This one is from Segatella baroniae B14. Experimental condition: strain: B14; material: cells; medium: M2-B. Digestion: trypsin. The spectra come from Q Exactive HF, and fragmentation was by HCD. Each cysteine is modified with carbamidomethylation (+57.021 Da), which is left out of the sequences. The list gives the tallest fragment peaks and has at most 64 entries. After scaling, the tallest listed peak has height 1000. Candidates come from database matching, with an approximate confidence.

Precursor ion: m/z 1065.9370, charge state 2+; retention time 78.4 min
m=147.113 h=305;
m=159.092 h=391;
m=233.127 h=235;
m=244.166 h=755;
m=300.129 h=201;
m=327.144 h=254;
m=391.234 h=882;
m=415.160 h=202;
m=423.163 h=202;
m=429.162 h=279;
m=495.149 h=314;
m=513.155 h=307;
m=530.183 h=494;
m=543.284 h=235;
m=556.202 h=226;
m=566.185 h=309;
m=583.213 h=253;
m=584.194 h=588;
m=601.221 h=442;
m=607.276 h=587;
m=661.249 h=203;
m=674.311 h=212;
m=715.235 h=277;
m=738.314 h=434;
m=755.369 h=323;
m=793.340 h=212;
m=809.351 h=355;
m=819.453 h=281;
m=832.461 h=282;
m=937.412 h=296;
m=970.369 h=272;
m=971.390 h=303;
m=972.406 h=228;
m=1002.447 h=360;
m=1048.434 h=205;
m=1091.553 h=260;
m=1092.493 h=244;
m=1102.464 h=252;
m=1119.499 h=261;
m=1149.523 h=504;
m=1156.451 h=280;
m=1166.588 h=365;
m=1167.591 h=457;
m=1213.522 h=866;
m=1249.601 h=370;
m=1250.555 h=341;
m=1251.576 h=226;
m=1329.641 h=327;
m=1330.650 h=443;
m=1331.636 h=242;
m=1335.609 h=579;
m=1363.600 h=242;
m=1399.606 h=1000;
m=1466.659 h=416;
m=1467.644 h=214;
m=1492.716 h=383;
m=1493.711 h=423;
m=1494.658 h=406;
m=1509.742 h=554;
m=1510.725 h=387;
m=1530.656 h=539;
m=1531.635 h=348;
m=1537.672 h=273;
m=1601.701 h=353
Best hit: DDGGNAAMWFEQAMTM[+15.9949]DPK
Probability correct: 0.90
Could also be: none found
Molecular formula: C89H131N23O32S3; Monoisotopic mass: 2129.8493 Da; Error: +4.8 ppm; Intensity explained: 40%; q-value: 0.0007; Measured neutral mass: 2129.859 Da
Fragment matches:
m=147.113 h=305 <y1>;
m=159.092 h=391 <Imm-W>;
m=233.127 h=235 <none>;
m=244.166 h=755 <y2>;
m=300.129 h=201 <internal GGNA>;
m=327.144 h=254 <none>;
m=391.234 h=882 <none>;
m=415.160 h=202 <none>;
m=423.163 h=202 <none>;
m=429.162 h=279 <none>;
m=495.149 h=314 <none>;
m=513.155 h=307 <b6-NH3>;
m=530.183 h=494 <b6>;
m=543.284 h=235 <none>;
m=556.202 h=226 <none>;
m=566.185 h=309 <none>;
m=583.213 h=253 <b7-H2O>;
m=584.194 h=588 <b7-NH3>;
m=601.221 h=442 <b7>;
m=607.276 h=587 <y5>;
m=661.249 h=203 <none>;
m=674.311 h=212 <none>;
m=715.235 h=277 <b8-NH3>;
m=738.314 h=434 <y6>;
m=755.369 h=323 <none>;
m=793.340 h=212 <none>;
m=809.351 h=355 <y7>;
m=819.453 h=281 <none>;
m=832.461 h=282 <none>;
m=937.412 h=296 <y8>;
m=970.369 h=272 <none>;
m=971.390 h=303 <none>;
m=972.406 h=228 <none>;
m=1002.447 h=360 <none>;
m=1048.434 h=205 <y9-H2O>;
m=1091.553 h=260 <none>;
m=1092.493 h=244 <none>;
m=1102.464 h=252 <none>;
m=1119.499 h=261 <none>;
m=1149.523 h=504 <y10-CH4SO>;
m=1156.451 h=280 <none>;
m=1166.588 h=365 <none>;
m=1167.591 h=457 <none>;
m=1213.522 h=866 <y10>;
m=1249.601 h=370 <none>;
m=1250.555 h=341 <none>;
m=1251.576 h=226 <none>;
m=1329.641 h=327 <none>;
m=1330.650 h=443 <none>;
m=1331.636 h=242 <none>;
m=1335.609 h=579 <y11-CH4SO>;
m=1363.600 h=242 <none>;
m=1399.606 h=1000 <y11>;
m=1466.659 h=416 <none>;
m=1467.644 h=214 <none>;
m=1492.716 h=383 <none>;
m=1493.711 h=423 <none>;
m=1494.658 h=406 <none>;
m=1509.742 h=554 <none>;
m=1510.725 h=387 <none>;
m=1530.656 h=539 <y12>;
m=1531.635 h=348 <none>;
m=1537.672 h=273 <none>;
m=1601.701 h=353 <none>